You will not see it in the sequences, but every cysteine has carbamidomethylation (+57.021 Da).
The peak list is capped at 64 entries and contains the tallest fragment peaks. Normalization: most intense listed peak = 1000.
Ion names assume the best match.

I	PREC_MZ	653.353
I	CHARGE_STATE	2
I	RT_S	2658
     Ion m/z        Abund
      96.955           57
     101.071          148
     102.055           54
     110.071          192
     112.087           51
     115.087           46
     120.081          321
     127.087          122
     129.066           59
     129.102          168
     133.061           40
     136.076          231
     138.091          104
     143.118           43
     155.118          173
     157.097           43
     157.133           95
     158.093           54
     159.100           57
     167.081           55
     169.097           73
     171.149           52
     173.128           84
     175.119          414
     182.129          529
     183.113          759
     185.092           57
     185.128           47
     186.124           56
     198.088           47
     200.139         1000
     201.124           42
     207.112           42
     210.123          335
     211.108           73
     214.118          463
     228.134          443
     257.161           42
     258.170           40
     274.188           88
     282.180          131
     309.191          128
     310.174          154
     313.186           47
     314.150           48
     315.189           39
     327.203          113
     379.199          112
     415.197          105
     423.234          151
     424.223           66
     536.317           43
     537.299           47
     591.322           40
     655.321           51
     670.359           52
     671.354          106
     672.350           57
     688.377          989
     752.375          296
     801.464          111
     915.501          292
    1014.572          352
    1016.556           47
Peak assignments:
175.119,y1 +R
274.188,y2 +V
655.321,y5 +SFM(ox)
752.375,y6 +P
228.134,b2 +QV
327.203,b3 +V
158.093,y1-NH3
257.161,y2-NH3
591.322,y5-CH4SO
688.377,y6-CH4SO
801.464,y7-CH4SO
915.501,y8-CH4SO
1014.572,y9-CH4SO
210.123,b2-H2O
211.108,b2-NH3
309.191,b3-H2O
310.174,b3-NH3
423.234,b4-H2O
424.223,b4-NH3
536.317,b5-H2O
537.299,b5-NH3
101.071,a1
200.139,a2
313.186,int VVN
112.087,R-NH3 immonium
120.081,F immonium
Match: QVVNIPSFM(ox)VR (confident)
PTMs: oxidation on M9
Chemical formula: C58H96N16O16S
Bonds covered: 6 of 10
Order not shown by the fragments: Q1-V2, N4-I5, S7-M9

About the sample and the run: The sample was digested using trypsin. Acquired with HCD fragmentation.